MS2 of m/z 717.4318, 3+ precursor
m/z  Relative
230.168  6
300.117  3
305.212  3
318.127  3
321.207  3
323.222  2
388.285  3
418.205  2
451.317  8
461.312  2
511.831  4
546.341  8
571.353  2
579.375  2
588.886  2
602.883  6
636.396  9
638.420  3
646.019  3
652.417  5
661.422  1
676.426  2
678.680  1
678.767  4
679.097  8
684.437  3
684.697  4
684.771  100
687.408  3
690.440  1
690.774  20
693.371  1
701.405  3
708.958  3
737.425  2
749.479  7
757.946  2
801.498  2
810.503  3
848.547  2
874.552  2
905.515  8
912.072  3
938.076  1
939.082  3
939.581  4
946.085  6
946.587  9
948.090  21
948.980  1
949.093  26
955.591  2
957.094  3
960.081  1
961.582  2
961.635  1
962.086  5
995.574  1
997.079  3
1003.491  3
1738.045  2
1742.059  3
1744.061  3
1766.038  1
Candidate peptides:
1. [TMTpro]-RK[TMTpro]ES[Phospho]LVLGQK[TMTpro] (very high, 99%)
Molecular formula: C74[13C]21H168N19[15N]6O27P
Theoretical neutral mass: 2149.2806 Da
Precursor mass error: -3.3 ppm
Backbone bonds with an ion: 8 of 9
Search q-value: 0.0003
Observed mass: 2149.274 Da
Assigned peaks:
y_1	451.32
y_2	579.38
y_3	636.40
y_4	749.48
y_5	848.55
y_6	961.64
b_1	461.31
b_3(2+)	511.83
b_6(2+)	701.41
b_7(2+)	757.95
b_4-98(2+)	546.34
b_5-98(2+)	602.88
b_6-98(2+)	652.42
b_7-98(2+)	708.96
b_9-98(2+)	801.50
precursor-98(3+)	684.77
cleaved tag	305.21

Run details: Sample details: fraction: 1. The proteins underwent trypsin digestion. Method used for fragmentation: HCD.